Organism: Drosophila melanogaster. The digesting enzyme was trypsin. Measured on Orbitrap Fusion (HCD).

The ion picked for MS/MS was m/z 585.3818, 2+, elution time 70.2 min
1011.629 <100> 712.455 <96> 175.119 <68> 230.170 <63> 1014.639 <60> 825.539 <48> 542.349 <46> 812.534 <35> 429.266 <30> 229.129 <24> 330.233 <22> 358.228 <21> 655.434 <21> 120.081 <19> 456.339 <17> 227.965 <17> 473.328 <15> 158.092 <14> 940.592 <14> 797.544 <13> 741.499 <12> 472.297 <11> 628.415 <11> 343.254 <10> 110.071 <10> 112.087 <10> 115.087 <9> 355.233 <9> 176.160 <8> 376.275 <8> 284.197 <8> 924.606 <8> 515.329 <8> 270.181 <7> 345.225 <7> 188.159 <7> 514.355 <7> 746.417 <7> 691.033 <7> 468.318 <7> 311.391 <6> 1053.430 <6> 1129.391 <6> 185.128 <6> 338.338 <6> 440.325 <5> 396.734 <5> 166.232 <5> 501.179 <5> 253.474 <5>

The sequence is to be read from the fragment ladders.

The precursor has m/z 585.3818 and charge 2+, which gives a neutral mass of 1168.749 Da.

Reading the y ions from the C-terminus, with water plus a proton (19.018) as the start:
y1 175.119: +156.101 = R
y3 345.225: +170.106 = tentatively A + V, or G + L/I, order unknown
y5 515.329: +170.104 = tentatively A + V, or G + L/I, order unknown
y6 628.415: +113.086 = L/I
y7 741.499: +113.084 = L/I
y8 812.534: +71.035 = A
Remaining mass between the last y ion and MH+: 357.22 = Q with the terminal +229.16

Series: b; read from: N-terminus; start: a proton (1.007):
b1 358.228: +357.221 = Q with the terminal +229.16
b2 429.266: +71.038 = A
b3 542.349: +113.083 = L/I
b4 655.434: +113.085 = L/I
b5 712.455: +57.021 = G
b6 825.539: +113.084 = L/I
b7 924.606: +99.067 = V
Subtract the last b ion from the whole peptide (MH+, less water): 227.14 = tentatively A + R, or L/I + N, or Q + V, order unknown

Given the precursor mass, the b ion at 924.606 and the y ion at 175.119 break bonds that are 71.04 apart: A

matched_peptide = (+229.16)-QALLGLVAR; calculated_mass = 1168.749 Da. These steps cannot tell L from I.

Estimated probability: 99%
Fragment ions:
112.087 immonium R-NH3
158.092 y1-NH3
175.119 y1
185.128 internal AL
229.129 y2-NH3
230.170 whole tag
270.181 internal GLV
284.197 internal LLG
330.233 a1
345.225 y3
355.233 internal ALLG
358.228 b1
429.266 b2
514.355 a3
515.329 y5
542.349 b3
628.415 y6
655.434 b4
712.455 b5
741.499 y7
797.544 a6
812.534 y8
825.539 b6
924.606 b7